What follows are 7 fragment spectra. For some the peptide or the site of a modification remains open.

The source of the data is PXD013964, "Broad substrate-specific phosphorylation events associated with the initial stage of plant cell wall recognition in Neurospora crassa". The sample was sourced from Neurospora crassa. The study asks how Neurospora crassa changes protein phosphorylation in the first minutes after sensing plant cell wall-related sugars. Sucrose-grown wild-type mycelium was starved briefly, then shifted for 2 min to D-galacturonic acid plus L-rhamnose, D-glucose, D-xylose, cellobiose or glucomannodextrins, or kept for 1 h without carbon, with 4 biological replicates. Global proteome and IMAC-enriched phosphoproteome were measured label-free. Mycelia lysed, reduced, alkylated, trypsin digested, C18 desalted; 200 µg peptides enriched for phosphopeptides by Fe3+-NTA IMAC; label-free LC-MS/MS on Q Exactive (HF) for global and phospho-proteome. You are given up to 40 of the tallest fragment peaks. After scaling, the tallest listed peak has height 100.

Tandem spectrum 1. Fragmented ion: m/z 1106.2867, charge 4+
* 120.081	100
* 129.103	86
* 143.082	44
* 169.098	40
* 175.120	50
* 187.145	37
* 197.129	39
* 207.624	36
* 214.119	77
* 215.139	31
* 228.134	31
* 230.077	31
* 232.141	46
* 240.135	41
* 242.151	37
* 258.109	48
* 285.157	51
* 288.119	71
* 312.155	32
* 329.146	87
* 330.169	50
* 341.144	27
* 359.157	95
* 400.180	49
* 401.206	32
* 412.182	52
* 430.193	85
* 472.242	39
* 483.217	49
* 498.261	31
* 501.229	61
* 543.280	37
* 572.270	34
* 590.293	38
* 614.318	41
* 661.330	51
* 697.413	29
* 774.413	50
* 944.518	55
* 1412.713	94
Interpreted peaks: -
Likeliest peptide: unassigned

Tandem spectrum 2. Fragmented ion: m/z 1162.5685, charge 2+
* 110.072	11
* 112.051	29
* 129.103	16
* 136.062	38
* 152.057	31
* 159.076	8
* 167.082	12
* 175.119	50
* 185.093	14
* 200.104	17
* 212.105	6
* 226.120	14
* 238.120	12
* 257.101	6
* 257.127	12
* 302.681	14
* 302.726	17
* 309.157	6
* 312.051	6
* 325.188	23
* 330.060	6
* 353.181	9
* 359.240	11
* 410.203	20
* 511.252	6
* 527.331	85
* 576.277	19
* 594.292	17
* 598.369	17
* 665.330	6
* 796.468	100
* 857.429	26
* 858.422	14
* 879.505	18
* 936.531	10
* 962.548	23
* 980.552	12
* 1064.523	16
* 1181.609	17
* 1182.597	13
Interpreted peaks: -
Likeliest peptide: not identified

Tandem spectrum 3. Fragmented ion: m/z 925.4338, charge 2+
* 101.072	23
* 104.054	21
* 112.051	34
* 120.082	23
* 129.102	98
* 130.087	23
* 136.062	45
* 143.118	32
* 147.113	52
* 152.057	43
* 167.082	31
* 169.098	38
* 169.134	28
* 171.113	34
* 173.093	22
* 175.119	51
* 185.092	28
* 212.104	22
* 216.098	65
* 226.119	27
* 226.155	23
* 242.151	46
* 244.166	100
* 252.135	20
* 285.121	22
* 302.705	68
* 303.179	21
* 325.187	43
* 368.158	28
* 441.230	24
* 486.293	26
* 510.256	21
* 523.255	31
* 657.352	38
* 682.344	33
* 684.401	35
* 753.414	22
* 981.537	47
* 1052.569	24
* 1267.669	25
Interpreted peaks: -
Likeliest peptide: no reliable match

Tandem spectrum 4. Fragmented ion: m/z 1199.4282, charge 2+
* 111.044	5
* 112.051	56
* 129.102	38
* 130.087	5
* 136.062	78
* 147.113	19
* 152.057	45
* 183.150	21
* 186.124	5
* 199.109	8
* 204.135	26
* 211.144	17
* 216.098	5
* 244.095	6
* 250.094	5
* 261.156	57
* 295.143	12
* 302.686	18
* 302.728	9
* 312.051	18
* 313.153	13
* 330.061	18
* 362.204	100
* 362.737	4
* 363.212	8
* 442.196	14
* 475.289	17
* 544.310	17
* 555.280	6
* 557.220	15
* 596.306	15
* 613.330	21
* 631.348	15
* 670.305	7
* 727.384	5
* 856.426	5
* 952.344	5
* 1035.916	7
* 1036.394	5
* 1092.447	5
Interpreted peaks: -
Likeliest peptide: no confident match

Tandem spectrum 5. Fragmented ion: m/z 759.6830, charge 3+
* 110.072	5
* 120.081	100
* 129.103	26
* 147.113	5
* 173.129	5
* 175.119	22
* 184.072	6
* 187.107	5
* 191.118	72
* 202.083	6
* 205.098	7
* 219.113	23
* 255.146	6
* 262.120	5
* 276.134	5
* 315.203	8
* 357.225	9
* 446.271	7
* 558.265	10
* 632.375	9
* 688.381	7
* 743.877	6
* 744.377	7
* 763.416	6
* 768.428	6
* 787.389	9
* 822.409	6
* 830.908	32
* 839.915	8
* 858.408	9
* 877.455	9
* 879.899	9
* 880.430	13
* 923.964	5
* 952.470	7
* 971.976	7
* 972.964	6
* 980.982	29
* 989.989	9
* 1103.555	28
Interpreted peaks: immonium F = 120.081; y1 = 175.119; int GGS-H2O = 184.072; int SV = 187.107; a2 = 191.118; int GGS = 202.083; int FG = 205.098; b2 = 219.113; int FGG = 262.120; b3 = 276.134; y3-H2O = 357.225; y4 = 446.271; y6 = 632.375; y14-H3PO4++ = 743.877; y14-H3PO4++ 13C = 744.377; y7 = 763.416; y15-H3PO4++ = 787.389; y16-H3PO4++ = 830.908; y8 = 877.455; y16++ = 879.899; y18-H3PO4++ = 923.964; y19-H3PO4++ = 952.470; y20-H3PO4++ = 980.982; y10 = 1103.555
Likeliest peptide: AFGGSVSSGSRT[Phospho]PENMSVASLR
Match confidence: tentative, 60%
Other possibilities: AFGGSVSSGS[Phospho]RTPENMSVASLR, speculative, 35%
The peaks do not settle the modification site.

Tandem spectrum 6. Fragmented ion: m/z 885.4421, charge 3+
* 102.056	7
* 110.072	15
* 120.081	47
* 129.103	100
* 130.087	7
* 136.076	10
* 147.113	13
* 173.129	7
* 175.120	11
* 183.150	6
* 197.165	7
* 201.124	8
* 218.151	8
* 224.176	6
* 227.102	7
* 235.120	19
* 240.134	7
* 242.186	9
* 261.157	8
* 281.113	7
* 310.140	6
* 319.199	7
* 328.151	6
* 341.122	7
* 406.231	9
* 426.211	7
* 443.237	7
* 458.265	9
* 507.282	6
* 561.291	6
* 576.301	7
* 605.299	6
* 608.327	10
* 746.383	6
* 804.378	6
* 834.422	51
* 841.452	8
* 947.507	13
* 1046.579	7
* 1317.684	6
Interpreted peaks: -
Likeliest peptide: unidentified

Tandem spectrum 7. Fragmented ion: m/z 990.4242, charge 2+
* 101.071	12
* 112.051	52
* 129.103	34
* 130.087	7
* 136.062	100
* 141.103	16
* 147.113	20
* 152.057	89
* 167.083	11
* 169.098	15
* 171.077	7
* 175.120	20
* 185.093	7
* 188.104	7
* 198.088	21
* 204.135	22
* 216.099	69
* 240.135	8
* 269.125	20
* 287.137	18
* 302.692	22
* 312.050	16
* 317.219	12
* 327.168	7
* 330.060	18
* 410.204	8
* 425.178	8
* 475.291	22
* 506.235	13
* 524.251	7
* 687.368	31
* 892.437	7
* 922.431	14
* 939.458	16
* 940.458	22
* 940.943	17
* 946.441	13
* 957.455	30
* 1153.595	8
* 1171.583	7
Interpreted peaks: y1-H2O = 129.103; y1-NH3 = 130.087; y1 = 147.113; a2 = 188.104; b2-H2O = 198.088; y2 = 204.135; b2 = 216.099; b3-H2O = 269.125; b3 = 287.137; y3 = 317.219; y5 = 475.291; y7 = 687.368; y10-H3PO4 = 957.455
Likeliest peptide: NTASS[Phospho]VATLSS[Phospho]NPDGTLGK
Match confidence: speculative, 30%
Other possibilities: NTASS[Phospho]VATLS[Phospho]SNPDGTLGK, speculative, 25%; NTAS[Phospho]SVATLSS[Phospho]NPDGTLGK, speculative, 20%; NTAS[Phospho]SVATLS[Phospho]SNPDGTLGK, speculative, 15%
The peaks do not settle the modification site.